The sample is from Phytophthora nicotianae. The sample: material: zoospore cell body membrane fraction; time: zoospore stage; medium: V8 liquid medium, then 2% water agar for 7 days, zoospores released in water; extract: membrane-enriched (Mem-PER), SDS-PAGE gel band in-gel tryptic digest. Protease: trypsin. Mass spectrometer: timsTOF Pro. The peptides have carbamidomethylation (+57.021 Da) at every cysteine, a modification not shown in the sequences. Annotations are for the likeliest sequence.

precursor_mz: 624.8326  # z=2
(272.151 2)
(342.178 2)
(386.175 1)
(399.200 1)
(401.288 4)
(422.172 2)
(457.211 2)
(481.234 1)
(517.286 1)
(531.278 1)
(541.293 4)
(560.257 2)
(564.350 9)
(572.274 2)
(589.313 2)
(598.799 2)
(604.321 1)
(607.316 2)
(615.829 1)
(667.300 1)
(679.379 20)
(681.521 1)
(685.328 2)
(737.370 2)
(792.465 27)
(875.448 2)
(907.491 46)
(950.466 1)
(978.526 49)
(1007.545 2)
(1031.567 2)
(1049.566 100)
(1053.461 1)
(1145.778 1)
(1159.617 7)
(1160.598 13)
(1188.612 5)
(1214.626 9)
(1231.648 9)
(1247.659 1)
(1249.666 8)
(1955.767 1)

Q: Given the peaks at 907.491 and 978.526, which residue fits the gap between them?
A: Delta = 71.035; match: alanine (A) (residue mass 71.037).

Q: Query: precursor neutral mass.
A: 1247.651 Da, from (m/z − 1.00728) × 2.

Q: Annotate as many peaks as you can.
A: 401.288 -> y3; 564.350 -> y4; 679.379 -> y5; 792.465 -> y6; 907.491 -> y7; 978.526 -> y8; 1049.566 -> y9; 589.313 -> y10^2; 342.178 -> b4; 457.211 -> b5; 1031.567 -> y9-H2O; 1159.617 -> y10-H2O; 1160.598 -> y10-NH3; 667.300 -> b7-H2O; 615.829 -> prec-H2O^2

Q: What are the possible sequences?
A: AQAADIDYLLR, probability 99%

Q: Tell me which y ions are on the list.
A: y3, y4, y5, y6, y7, y8, y9 and y10.

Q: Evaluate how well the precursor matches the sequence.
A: Expected m/z 624.8328; deviation -0.3 ppm.

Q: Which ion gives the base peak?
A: The identity of the m/z 1049.566 peak is y9: the last 9 residues (AADIDYLLR), charge 1+.

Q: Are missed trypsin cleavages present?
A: None present.